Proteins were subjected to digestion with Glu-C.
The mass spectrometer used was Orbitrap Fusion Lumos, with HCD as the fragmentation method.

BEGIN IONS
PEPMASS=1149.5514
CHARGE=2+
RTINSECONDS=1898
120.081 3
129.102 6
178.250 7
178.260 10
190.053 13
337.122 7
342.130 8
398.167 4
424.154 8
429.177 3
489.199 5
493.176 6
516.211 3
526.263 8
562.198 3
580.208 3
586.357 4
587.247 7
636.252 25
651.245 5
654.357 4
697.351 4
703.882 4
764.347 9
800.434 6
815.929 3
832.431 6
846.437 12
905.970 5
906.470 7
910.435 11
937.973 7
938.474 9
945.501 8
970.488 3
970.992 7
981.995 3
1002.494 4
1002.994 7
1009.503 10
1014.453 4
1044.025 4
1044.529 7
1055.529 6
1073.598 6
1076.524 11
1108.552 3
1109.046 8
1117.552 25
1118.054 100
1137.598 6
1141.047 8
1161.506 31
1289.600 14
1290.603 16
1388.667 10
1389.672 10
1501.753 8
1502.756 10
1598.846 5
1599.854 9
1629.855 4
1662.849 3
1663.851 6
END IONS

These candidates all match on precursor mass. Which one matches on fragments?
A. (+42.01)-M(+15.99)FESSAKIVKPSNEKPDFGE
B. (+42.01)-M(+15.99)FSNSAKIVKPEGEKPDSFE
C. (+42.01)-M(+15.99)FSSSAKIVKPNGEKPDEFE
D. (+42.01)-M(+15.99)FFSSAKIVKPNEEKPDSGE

C, i.e. (+42.01)-M(+15.99)FSSSAKIVKPNGEKPDEFE. Matching b and y ions: 2 for A, 5 for B, 16 for C and 3 for D.

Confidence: very high
Ions assigned:
| m/z | ion |
|---|---|
| 120.081 | F immonium |
| 190.053 | b1 |
| 337.122 | b2 |
| 342.130 | int(PDE) |
| 398.167 | int(PNGE) |
| 424.154 | b3 |
| 489.199 | int(PDEF) |
| 493.176 | b4-H2O |
| 526.263 | int(PNGEK) |
| 580.208 | b5-H2O |
| 636.252 | y5 |
| 651.245 | b6-H2O |
| 764.347 | y6 |
| 846.437 | b8-CH4SO |
| 910.435 | b8 |
| 937.973 | b17(2+) |
| 938.474 | b17(2+) iso1 |
| 945.501 | b9-CH4SO |
| 1002.494 | b18(2+) |
| 1002.994 | b18(2+) iso1 |
| 1009.503 | b9 |
| 1073.598 | b10-CH4SO |
| 1117.552 | precursor-CH4SO(2+) |
| 1137.598 | b10 |
| 1141.047 | precursor-NH3(2+) |
| 1161.506 | y10 |
| 1289.600 | y11 |
| 1290.603 | y11 iso1 |
| 1388.667 | y12 |
| 1389.672 | y12 iso1 |
| 1501.753 | y13 |
| 1502.756 | y13 iso1 |
| 1598.846 | b15-CH4SO |
| 1629.855 | y14 |
| 1662.849 | b15 |
| 1663.851 | b15 iso1 |